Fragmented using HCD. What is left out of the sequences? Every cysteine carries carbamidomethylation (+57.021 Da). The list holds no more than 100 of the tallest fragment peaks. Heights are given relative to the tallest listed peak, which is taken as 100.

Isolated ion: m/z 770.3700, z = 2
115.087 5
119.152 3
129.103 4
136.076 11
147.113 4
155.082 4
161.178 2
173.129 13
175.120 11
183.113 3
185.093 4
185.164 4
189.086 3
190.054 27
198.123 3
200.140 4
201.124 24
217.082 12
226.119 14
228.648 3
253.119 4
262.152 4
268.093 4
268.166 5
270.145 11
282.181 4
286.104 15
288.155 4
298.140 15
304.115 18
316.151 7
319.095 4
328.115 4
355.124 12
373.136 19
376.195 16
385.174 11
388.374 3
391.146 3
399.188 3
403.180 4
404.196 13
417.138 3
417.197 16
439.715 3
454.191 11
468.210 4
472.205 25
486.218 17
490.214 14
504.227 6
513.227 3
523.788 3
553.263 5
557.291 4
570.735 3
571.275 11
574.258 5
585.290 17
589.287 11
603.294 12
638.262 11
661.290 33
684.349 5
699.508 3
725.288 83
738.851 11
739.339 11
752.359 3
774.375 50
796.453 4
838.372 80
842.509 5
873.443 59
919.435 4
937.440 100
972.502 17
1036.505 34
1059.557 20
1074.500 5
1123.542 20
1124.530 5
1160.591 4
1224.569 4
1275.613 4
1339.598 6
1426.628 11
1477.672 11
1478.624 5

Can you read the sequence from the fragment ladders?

The precursor at m/z 770.3700, charge 2+, has a neutral mass of 1538.725 Da.

From the C-terminus, the y series, with water plus one proton (19.018) as its origin:
y1 175.120: +156.102 = R
y2 262.152: +87.032 = S
y3 376.195: +114.043 = N
y5 638.262: +262.067 = maybe D + M(+15.99), or M + M; order not shown
y6 725.288: +87.026 = S
y7 838.372: +113.084 = L/I
y8 937.440: +99.068 = V
y9 1036.505: +99.065 = V
y10 1123.542: +87.037 = S
y12 1339.598: +216.056 = maybe D + T, or E + S; order not shown
y13 1426.628: +87.030 = S
What remains between the final y ion and the whole peptide (MH+)? 113.10 = L/I

With a proton (1.007) as the starting point, the b ladder from the N-terminus reads:
b2 201.124: +200.117 = maybe L/I + S, or T + V; order not shown
b3 316.151: +115.027 = D
b4 417.197: +101.046 = T
b5 504.227: +87.030 = S
b6 603.294: +99.067 = V

Sequence with mass gaps: LSDTSVVLS[262.067 Da]NSR. Each L may be isoleucine.

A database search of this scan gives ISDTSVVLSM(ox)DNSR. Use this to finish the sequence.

262.067: M(ox)D, 262.062 by calculation
Calculated mass 1538.725 Da; observed 1538.725 Da.

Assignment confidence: 99%
Interpreted peaks: 175.120 (y1+) | 262.152 (y2+) | 376.195 (y3+) | 638.262 (y5+) | 725.288 (y6+) | 838.372 (y7+) | 937.440 (y8+) | 1036.505 (y9+) | 1123.542 (y10+) | 1224.569 (y11+) | 1339.598 (y12+) | 1426.628 (y13+) | 201.124 (b2+) | 316.151 (b3+) | 417.197 (b4+) | 504.227 (b5+) | 603.294 (b6+) | 574.258 (y5-CH4SO+) | 661.290 (y6-CH4SO+) | 774.375 (y7-CH4SO+) | 873.443 (y8-CH4SO+) | 919.435 (y8-H2O+) | 553.263 (y10-H2O++) | 1160.591 (y11-CH4SO+) | 1275.613 (y12-CH4SO+) | 183.113 (b2-H2O+) | 298.140 (b3-H2O+) | 399.188 (b4-H2O+) | 486.218 (b5-H2O+) | 585.290 (b6-H2O+) | 684.349 (b7-H2O+) | 173.129 (a2+) | 288.155 (a3+) | 189.086 (int. TS) | 217.082 (int. DT) | 286.104 (int. SDT-H2O) | 304.115 (int. SDT) | 391.146 (int. SDTS) | 403.180 (int. DTSV)